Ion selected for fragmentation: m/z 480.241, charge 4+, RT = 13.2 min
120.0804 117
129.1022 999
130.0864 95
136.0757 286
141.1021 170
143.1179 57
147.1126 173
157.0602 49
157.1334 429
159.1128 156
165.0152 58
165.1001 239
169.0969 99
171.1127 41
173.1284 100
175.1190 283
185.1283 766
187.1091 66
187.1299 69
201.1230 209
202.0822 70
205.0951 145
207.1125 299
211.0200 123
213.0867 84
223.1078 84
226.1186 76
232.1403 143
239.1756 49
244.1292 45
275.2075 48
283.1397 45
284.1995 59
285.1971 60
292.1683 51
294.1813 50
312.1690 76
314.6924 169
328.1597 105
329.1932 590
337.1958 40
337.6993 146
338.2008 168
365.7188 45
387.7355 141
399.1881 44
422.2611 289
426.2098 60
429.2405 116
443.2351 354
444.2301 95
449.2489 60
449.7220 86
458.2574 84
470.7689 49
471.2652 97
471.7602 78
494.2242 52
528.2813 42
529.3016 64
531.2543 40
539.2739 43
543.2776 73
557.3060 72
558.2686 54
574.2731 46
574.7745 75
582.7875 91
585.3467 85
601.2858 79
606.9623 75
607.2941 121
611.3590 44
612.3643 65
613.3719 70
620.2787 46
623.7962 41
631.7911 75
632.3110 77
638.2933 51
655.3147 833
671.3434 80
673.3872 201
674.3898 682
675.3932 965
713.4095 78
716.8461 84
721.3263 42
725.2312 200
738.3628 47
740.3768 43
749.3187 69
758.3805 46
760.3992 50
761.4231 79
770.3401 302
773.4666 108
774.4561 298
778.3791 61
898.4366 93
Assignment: none found
Precursor neutral mass: 1916.935 Da

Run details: Organism of origin: Homo sapiens. For digestion, trypsin was used. Run on Orbitrap Exploris 480, fragmented with HCD.